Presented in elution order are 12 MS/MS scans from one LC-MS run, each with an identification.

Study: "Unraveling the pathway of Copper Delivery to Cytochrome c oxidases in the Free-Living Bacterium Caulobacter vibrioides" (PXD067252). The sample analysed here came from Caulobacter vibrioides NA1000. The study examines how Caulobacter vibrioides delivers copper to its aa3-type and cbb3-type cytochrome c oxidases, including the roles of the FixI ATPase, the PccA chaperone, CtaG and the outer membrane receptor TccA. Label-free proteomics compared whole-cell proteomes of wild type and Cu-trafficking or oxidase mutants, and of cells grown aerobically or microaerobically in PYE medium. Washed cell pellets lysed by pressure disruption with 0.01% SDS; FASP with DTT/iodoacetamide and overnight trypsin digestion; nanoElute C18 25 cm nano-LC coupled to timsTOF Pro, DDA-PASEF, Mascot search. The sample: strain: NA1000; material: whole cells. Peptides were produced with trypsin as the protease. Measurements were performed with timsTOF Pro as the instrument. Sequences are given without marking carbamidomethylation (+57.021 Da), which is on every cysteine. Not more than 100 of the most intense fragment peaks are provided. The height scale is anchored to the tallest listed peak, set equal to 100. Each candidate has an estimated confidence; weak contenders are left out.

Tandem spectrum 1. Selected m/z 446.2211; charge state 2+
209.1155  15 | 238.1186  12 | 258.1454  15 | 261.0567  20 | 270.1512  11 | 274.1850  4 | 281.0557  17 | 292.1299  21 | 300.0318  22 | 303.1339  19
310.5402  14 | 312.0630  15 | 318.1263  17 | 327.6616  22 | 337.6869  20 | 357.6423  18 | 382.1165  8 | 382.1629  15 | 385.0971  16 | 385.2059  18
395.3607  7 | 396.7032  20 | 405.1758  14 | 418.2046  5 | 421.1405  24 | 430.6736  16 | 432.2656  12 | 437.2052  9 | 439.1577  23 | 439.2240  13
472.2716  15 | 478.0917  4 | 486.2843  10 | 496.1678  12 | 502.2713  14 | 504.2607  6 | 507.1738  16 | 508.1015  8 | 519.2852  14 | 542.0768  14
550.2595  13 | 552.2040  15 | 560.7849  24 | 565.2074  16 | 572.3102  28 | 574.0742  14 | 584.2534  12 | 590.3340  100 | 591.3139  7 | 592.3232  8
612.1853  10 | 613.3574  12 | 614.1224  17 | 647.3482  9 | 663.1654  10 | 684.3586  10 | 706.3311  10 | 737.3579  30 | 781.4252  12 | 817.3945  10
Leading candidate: GPM[Oxidation]ASSAVR - 98%
Theoretical neutral mass: 890.4280 Da
Matched intensity: 24%
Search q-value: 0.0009
Protein: Iron-sulfur cluster carrier protein (CCNA_02180, A0A0H3CBE0)
Taxon: Caulobacter vibrioides
Precursor neutral mass: 890.428 Da
Stretches of unproven order: G1-P2, S5-A7, V8-R9
Marked peaks: 274.1850 y2, 519.2852 y5, 590.3340 y6, 737.3579 y7, 502.2713 y5-NH3, 572.3102 y6-H2O, 817.3945 y8-NH3, 238.1186 b3-CH4SO, 258.1454 internal-SAV

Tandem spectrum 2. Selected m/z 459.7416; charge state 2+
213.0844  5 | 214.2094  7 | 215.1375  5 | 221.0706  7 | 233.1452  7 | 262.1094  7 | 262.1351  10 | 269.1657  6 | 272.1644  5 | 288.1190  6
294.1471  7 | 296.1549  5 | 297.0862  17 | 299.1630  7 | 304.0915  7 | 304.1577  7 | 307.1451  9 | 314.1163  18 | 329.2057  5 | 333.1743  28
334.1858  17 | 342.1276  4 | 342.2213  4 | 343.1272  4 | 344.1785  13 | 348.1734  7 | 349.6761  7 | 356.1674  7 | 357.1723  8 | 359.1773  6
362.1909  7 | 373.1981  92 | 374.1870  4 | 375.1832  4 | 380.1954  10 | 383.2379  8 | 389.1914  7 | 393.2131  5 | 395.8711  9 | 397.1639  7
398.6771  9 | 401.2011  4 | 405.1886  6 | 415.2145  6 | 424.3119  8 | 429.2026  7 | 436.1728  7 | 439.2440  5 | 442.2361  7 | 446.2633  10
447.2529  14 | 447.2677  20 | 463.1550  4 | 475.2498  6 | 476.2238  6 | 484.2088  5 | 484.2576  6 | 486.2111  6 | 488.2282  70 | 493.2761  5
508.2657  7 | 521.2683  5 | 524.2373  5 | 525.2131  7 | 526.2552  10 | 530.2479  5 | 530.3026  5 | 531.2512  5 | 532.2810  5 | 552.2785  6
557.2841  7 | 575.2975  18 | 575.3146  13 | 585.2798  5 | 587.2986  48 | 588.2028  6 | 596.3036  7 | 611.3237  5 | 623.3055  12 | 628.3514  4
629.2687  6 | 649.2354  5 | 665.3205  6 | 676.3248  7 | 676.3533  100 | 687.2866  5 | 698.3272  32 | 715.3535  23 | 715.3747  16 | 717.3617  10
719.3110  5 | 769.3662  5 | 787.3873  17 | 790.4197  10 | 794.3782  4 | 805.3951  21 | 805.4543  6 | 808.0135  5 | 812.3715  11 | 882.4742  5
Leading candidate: LETEIADK - 99%
Theoretical neutral mass: 917.4706 Da
Matched intensity: 21%
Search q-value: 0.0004
Protein: Protein translocase subunit SecA (secA, B8H392)
Taxon: Caulobacter vibrioides
Precursor neutral mass: 917.469 Da
Stretches of unproven order: D7-K8
Marked peaks: 262.1351 y2, 333.1743 y3, 446.2633 y4, 575.2975 y5, 676.3533 y6, 805.3951 y7, 344.1785 b3, 557.2841 y5-H2O, 787.3873 y7-H2O, 215.1375 a2, 415.2145 internal-TEIA

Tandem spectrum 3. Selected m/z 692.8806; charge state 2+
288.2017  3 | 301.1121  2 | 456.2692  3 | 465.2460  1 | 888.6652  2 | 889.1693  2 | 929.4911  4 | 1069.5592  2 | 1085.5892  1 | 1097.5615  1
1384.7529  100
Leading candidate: WLRPLMNGEIR - 90%
Theoretical neutral mass: 1383.7445 Da
Matched intensity: 95%
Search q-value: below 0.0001
Protein: Acyl-CoA dehydrogenase (CCNA_00726, A0A0H3C5E8)
Taxon: Caulobacter vibrioides
Precursor neutral mass: 1383.747 Da
Stretches of unproven order: W1-L2, P4-E9, I10-R11
Marked peaks: 288.2017 y2, 929.4911 y8, 465.2460 y8++, 1085.5892 y9, 456.2692 b3, 1097.5615 b9, 1069.5592 a9, 1384.7529 precursor

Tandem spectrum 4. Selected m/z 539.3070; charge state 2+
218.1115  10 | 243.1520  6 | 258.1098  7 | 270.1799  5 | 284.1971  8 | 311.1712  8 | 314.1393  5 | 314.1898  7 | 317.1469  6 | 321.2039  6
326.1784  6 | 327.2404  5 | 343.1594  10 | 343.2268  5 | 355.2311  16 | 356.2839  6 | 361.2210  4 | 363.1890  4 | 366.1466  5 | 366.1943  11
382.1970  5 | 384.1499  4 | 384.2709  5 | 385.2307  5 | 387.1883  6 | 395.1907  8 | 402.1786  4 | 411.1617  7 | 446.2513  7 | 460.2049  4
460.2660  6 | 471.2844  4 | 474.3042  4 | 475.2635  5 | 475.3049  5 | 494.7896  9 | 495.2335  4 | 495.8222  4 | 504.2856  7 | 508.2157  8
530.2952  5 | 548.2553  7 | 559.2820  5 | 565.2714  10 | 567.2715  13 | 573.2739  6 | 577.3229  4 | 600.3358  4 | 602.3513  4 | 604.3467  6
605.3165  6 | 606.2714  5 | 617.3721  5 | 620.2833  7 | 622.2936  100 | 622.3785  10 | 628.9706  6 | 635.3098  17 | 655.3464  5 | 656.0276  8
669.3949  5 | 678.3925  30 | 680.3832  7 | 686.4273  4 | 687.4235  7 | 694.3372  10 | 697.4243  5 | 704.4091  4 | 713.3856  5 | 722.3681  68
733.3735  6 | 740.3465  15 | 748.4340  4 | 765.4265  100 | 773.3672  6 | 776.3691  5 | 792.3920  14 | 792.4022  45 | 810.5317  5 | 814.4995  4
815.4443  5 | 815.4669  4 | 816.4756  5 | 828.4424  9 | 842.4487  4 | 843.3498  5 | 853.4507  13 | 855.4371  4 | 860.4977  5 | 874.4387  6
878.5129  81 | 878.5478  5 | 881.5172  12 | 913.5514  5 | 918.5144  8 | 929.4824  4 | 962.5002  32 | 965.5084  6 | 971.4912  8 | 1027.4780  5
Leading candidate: AQLSGFLVSR - 99%
Theoretical neutral mass: 1076.5978 Da
Matched intensity: 23%
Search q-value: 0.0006
Protein: Conserved hypothetical membrane protein (CCNA_03084, A0A0H3CBD1)
Taxon: Caulobacter vibrioides
Precursor neutral mass: 1076.599 Da
Stretches of unproven order: A1-Q2, G5-F6, V8-R10
Marked peaks: 361.2210 y3, 474.3042 y4, 678.3925 y6, 765.4265 y7, 878.5129 y8, 604.3467 y5-NH3, 860.4977 y8-H2O, 494.7896 y9-H2O++

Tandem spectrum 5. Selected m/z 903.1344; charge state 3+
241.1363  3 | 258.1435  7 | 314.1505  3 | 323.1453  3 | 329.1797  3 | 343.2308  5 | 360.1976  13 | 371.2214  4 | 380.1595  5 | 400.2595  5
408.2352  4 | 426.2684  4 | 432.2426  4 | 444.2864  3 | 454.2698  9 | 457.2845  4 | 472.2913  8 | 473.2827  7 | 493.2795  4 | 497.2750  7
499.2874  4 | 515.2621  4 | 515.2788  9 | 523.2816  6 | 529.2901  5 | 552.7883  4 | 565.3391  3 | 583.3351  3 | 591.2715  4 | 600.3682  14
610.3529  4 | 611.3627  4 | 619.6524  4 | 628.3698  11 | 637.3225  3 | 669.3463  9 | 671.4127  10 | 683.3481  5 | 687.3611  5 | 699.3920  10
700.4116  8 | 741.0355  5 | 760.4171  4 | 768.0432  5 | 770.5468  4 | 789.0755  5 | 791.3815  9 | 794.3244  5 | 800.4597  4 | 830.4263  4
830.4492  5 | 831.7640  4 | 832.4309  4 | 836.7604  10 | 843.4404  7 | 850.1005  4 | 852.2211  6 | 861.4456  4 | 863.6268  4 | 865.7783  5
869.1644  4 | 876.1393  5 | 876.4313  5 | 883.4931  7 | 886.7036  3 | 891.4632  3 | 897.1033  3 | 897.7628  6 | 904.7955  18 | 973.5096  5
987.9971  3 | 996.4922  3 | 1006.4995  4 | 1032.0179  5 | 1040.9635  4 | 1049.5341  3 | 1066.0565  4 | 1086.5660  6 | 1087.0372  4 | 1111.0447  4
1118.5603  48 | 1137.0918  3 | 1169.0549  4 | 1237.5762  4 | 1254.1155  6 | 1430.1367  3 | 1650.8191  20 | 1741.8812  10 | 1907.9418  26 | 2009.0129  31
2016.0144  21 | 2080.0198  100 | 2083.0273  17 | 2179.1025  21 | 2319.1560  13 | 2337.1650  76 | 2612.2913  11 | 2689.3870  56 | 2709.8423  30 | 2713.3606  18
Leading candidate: LSGLTGVATTGVAM[Oxidation]NITNYRPVDAGGR - 90%
Theoretical neutral mass: 2706.3759 Da
Matched intensity: 48%
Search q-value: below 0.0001
Protein: TonB-dependent outer membrane receptor (CCNA_01034, A0A0H3C8G9)
Taxon: Caulobacter vibrioides
Precursor neutral mass: 2706.381 Da
Stretches of unproven order: L1-S2, T10-V12, A13-T17, N18-D23, A24-R27
Marked peaks: 360.1976 y4, 552.7883 y10++, 1650.8191 y15, 1907.9418 y18, 2009.0129 y19, 2080.0198 y20, 2179.1025 y21, 1118.5603 y22++, 2337.1650 y23, 1254.1155 y25++, 258.1435 b3, 529.2901 b6, 628.3698 b7, 699.3920 b8, 800.4597 b9, 996.4922 y19-NH3++, 1032.0179 y20-NH3++, 1086.5660 y22-CH4SO++, 2319.1560 y23-H2O, 454.2698 b5-H2O, 610.3529 b7-H2O, 883.4931 b10-H2O, 600.3682 a7, 671.4127 a8, 329.1797 internal-NIT

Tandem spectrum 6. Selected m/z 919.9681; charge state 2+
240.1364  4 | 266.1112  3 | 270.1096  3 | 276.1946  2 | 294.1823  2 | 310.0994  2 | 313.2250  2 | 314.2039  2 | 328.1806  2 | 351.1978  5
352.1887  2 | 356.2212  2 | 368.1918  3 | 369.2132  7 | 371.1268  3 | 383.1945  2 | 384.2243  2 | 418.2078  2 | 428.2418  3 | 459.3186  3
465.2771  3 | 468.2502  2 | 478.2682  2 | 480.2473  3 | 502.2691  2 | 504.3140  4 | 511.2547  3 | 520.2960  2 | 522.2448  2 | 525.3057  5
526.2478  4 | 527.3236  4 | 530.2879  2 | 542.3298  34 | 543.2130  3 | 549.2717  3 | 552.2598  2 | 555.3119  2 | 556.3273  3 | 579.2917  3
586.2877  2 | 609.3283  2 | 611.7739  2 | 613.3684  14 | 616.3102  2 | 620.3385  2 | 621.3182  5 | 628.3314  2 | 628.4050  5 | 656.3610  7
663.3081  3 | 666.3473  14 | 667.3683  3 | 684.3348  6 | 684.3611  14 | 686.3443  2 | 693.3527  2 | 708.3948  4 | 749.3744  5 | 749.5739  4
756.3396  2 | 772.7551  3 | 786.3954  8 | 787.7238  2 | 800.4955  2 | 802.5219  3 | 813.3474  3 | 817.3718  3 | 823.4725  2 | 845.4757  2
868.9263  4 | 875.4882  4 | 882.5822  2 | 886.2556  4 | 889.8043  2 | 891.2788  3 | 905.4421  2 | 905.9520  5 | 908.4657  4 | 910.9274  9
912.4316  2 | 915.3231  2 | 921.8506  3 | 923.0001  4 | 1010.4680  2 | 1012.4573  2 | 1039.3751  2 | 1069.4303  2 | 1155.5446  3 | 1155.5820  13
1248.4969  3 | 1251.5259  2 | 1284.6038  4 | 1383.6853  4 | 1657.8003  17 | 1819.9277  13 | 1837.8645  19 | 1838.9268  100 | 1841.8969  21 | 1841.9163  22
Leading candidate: GPLTSVEPSGDWAPGLQK - 90%
Theoretical neutral mass: 1837.9210 Da
Matched intensity: 41%
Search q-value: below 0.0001
Protein: GntR family transcriptional regulator (CCNA_00928, A0A0H3C4Y8)
Taxon: Caulobacter vibrioides
Precursor neutral mass: 1837.922 Da
Stretches of unproven order: G1-L3, P8-W12, P14-K18
Marked peaks: 542.3298 y5, 613.3684 y6, 1155.5820 y11, 1284.6038 y12, 1383.6853 y13, 786.3954 y15++, 369.2132 b4, 555.3119 b6, 684.3611 b7, 525.3057 y5-NH3, 351.1978 b4-H2O, 666.3473 b7-H2O, 656.3610 a7, 1838.9268 precursor

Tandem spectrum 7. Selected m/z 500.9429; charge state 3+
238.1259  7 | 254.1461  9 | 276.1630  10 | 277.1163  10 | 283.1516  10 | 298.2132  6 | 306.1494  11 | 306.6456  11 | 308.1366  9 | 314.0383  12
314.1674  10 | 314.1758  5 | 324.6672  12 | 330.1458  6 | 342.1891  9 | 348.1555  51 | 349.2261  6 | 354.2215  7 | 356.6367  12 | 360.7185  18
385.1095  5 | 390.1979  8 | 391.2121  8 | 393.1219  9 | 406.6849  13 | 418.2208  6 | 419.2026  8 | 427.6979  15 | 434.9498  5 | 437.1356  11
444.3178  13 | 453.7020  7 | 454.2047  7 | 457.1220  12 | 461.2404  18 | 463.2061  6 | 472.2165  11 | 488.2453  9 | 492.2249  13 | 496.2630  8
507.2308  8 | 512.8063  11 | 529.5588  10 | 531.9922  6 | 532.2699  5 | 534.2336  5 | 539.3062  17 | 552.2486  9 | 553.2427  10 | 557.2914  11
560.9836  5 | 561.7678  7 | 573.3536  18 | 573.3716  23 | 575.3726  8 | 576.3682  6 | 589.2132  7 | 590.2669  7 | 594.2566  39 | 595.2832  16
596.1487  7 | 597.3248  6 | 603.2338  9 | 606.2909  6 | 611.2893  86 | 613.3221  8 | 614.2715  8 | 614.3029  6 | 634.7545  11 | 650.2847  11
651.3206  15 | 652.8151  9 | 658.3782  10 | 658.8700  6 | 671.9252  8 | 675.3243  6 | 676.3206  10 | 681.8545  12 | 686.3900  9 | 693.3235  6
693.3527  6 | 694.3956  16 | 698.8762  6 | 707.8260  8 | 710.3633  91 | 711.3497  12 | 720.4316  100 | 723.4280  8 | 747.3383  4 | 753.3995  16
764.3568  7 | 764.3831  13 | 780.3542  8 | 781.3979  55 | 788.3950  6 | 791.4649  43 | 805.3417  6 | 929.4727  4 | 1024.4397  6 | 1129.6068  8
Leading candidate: NARPGDVAFEALLK - 99%
Theoretical neutral mass: 1499.8096 Da
Matched intensity: 45%
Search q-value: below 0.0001
Protein: Feruloyl-CoA synthetase (CCNA_00395, A0A0H3C4G9)
Taxon: Caulobacter vibrioides
Precursor neutral mass: 1499.807 Da
Stretches of unproven order: N1-A2, P4-G5, A11-K14
Marked peaks: 444.3178 y4, 573.3536 y5, 720.4316 y6, 360.7185 y6++, 791.4649 y7, 658.3782 y12++, 342.1891 b3, 496.2630 b5, 611.2893 b6, 306.1494 b6++, 710.3633 b7, 781.3979 b8, 594.2566 b6-NH3, 693.3235 b7-NH3, 753.3995 a8, 298.2132 internal-ALL, 330.1458 internal-AFE-H2O, 348.1555 internal-AFE, 461.2404 internal-FEAL

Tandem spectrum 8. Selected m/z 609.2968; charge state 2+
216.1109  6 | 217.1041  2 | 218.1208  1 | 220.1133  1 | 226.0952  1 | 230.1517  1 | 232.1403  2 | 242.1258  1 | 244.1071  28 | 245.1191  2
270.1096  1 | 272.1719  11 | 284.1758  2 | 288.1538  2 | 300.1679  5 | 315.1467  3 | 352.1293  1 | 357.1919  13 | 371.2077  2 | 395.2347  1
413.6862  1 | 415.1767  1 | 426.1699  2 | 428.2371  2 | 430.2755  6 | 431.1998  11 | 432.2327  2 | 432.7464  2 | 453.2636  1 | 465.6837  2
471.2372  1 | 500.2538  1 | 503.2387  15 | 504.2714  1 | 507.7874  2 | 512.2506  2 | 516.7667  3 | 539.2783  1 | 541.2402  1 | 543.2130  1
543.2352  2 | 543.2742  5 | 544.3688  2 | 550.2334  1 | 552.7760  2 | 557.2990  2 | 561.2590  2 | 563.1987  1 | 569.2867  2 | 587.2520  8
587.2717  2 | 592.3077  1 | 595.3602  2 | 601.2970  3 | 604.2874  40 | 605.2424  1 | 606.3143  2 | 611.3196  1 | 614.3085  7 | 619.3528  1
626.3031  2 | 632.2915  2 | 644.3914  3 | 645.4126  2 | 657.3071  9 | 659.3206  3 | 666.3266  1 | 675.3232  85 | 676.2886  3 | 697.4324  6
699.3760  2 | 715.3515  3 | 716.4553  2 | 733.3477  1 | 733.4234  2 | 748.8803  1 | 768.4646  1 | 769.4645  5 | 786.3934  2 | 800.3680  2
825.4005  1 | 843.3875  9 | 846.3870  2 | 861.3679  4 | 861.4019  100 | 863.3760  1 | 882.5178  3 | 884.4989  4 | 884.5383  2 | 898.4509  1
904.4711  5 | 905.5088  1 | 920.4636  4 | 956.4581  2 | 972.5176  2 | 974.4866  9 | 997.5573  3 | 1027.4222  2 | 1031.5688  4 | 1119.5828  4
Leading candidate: GWIWATACPR - 99%
Theoretical neutral mass: 1216.5811 Da
Matched intensity: 66%
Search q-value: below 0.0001
Protein: Protease II PtrB (ptrB, A0A0H3C724)
Taxon: Caulobacter vibrioides
Precursor neutral mass: 1216.579 Da
Stretches of unproven order: G1-W2, P9-R10
Marked peaks: 272.1719 y2, 503.2387 y4, 604.2874 y5, 675.3232 y6, 861.4019 y7, 974.4866 y8, 244.1071 b2, 357.1919 b3, 543.2742 b4, 614.3085 b5, 715.3515 b6, 786.3934 b7, 415.1767 y3-NH3, 657.3071 y6-H2O, 843.3875 y7-H2O, 226.0952 b2-H2O, 216.1109 a2, 300.1679 internal-WI, 371.2077 internal-IWA

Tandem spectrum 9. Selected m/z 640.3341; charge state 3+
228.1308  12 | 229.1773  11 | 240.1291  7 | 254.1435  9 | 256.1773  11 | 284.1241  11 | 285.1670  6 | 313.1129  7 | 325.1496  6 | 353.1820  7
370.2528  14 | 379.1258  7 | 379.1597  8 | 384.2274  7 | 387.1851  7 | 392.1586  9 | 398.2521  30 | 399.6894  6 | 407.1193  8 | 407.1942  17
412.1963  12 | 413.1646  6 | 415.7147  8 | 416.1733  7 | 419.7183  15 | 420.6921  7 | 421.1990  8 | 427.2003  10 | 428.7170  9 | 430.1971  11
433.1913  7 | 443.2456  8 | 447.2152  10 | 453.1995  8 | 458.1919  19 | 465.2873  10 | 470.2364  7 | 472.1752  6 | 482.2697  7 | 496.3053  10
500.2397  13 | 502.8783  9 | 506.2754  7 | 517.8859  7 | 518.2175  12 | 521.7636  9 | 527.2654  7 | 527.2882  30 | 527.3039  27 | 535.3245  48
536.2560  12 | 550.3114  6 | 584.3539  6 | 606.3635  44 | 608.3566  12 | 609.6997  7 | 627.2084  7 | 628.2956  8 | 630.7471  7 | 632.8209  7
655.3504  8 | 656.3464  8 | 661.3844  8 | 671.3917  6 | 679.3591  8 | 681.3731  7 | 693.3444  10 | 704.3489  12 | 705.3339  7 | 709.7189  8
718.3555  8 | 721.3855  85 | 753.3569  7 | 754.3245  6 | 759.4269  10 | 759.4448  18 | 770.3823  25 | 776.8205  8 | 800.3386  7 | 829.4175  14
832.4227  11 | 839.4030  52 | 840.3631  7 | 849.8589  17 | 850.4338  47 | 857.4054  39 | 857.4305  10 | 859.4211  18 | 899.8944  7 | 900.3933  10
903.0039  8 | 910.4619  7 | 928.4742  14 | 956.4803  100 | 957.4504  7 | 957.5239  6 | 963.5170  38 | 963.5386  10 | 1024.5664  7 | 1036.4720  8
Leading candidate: RQIEQDSVLEDAAAFVK - 99%
Theoretical neutral mass: 1917.9796 Da
Matched intensity: 48%
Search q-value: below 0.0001
Protein: tRNA/rRNA methyltransferase (CCNA_01691, A0A0H3C8K3)
Taxon: Caulobacter vibrioides
Precursor neutral mass: 1917.980 Da
Stretches of unproven order: R1-Q2, A13-K17
Marked peaks: 535.3245 y5, 606.3635 y6, 721.3855 y7, 850.4338 y8, 963.5170 y9, 482.2697 y9++, 632.8209 y12++, 285.1670 b2, 398.2521 b3, 527.2882 b4, 655.3504 b5, 770.3823 b6, 857.4054 b7, 956.4803 b8, 704.3489 y7-NH3, 832.4227 y8-H2O, 753.3569 b6-NH3, 839.4030 b7-H2O, 420.6921 b7-NH3++, 470.2364 b8-NH3++, 370.2528 a3, 829.4175 a7, 430.1971 internal-QDSV

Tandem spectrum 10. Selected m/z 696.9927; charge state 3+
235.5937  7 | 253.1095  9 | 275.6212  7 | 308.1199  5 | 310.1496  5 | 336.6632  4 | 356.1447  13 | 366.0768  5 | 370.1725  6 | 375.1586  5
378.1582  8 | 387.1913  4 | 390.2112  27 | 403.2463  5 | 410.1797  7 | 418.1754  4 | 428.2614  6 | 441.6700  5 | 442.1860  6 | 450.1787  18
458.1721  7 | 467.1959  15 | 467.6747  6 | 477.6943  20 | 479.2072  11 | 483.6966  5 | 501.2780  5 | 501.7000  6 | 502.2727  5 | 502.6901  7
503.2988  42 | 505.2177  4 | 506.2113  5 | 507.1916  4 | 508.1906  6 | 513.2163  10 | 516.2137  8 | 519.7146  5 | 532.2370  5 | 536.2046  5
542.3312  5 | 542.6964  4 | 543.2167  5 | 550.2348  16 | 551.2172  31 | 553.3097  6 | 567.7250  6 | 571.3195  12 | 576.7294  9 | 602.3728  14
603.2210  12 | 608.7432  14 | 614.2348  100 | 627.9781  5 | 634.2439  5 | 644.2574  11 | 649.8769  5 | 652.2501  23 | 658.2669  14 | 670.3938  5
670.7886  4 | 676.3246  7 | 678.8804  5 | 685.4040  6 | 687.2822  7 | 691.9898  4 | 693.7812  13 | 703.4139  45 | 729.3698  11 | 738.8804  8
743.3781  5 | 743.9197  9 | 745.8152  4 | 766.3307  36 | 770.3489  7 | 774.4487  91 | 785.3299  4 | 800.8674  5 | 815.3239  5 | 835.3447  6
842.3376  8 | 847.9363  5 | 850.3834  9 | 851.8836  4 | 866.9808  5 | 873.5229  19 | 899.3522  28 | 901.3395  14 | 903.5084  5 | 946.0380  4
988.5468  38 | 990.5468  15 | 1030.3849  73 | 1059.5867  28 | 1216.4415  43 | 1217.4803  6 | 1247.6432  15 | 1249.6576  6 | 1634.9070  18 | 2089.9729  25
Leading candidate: SGHQGM[Oxidation]PMGMADVATVLWGK - 99%
Theoretical neutral mass: 2087.9591 Da
Matched intensity: 58%
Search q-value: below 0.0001
Protein: Transketolase (CCNA_03735, A0A0H3CFS6)
Taxon: Caulobacter vibrioides
Precursor neutral mass: 2087.956 Da
Stretches of unproven order: S1-Q4, W18-K20
Marked peaks: 390.2112 y3, 503.2988 y4, 602.3728 y5, 703.4139 y6, 774.4487 y7, 873.5229 y8, 988.5468 y9, 1059.5867 y10, 1247.6432 y12, 410.1797 b4, 467.1959 b5, 614.2348 b6, 356.1447 b7++, 842.3376 b8, 899.3522 b9, 450.1787 b9++, 1030.3849 b10, 551.2172 b11++, 1216.4415 b12, 658.2669 b13++, 693.7812 b14++, 850.3834 b17++, 685.4040 y6-H2O, 428.2614 y8-H2O++, 729.3698 y14-H2O++, 550.2348 b6-CH4SO, 441.6700 b9-NH3++, 507.1916 b10-NH3++, 542.6964 b11-NH3++, 785.3299 b16-NH3++

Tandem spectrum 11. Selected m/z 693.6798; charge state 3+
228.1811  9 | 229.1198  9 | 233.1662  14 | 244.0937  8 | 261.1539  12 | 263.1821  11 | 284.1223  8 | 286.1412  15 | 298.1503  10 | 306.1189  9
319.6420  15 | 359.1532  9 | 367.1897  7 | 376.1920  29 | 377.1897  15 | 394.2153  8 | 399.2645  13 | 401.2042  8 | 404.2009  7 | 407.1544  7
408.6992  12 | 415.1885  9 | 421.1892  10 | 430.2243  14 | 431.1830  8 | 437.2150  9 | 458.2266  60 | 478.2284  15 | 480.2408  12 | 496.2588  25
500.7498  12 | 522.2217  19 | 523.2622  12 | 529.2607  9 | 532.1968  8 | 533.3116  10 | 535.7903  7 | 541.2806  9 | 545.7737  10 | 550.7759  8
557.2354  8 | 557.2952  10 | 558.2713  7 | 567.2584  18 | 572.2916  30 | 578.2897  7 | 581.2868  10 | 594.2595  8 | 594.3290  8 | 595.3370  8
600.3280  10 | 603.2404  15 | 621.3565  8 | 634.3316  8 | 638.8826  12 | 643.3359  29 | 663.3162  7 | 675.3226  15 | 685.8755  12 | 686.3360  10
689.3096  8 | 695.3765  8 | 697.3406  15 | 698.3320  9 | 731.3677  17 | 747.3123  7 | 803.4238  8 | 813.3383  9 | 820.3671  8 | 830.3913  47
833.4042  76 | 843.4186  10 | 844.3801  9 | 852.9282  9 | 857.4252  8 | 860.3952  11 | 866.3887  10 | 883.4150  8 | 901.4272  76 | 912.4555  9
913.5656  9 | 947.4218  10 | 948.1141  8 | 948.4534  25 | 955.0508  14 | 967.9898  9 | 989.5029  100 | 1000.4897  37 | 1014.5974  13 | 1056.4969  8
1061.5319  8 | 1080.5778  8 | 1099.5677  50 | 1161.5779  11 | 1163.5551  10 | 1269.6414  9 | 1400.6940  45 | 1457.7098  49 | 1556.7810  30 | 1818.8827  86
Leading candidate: FLDFVGDSVVVAHNAAFDR - 99%
Theoretical neutral mass: 2078.0221 Da
Matched intensity: 36%
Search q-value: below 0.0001
Protein: DNA polymerase III subunit epsilon (dnaQ, A0A0H3C3K6)
Taxon: Caulobacter vibrioides
Precursor neutral mass: 2078.018 Da
Stretches of unproven order: F1-L2, S8-V9, H13-A16, F17-R19
Marked peaks: 437.2150 y3, 830.3913 y7, 901.4272 y8, 1000.4897 y9, 500.7498 y9++, 1099.5677 y10, 643.3359 y12++, 1400.6940 y13, 1457.7098 y14, 1556.7810 y15, 1818.8827 y17, 376.1920 b3, 523.2622 b4, 675.3226 y6-H2O, 883.4150 y8-H2O, 541.2806 y10-H2O++, 634.3316 y12-H2O++, 843.4186 y16-H2O++, 1061.5319 b10-H2O, 233.1662 a2, 401.2042 internal-DSVV

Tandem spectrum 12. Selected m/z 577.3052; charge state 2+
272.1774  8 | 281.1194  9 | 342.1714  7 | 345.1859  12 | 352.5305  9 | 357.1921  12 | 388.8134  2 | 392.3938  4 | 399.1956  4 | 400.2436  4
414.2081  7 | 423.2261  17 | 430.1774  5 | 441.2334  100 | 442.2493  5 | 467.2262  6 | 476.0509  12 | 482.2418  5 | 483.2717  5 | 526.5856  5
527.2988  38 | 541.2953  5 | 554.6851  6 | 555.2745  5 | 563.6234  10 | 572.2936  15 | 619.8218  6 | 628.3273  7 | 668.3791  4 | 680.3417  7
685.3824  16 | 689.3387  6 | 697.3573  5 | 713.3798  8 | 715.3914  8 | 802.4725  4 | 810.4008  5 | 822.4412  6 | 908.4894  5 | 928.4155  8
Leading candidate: GAVWLWPPEV - 90%
Theoretical neutral mass: 1152.5968 Da
Matched intensity: 48%
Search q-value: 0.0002
Protein: Glucokinase (CCNA_02549, A0A0H3CAT2)
Taxon: Caulobacter vibrioides
Precursor neutral mass: 1152.596 Da
Stretches of unproven order: G1-W4, P7-V10
Marked peaks: 441.2334 y4, 414.2081 b4, 527.2988 b5, 713.3798 b6, 423.2261 y4-H2O, 685.3824 a6, 357.1921 internal-AVW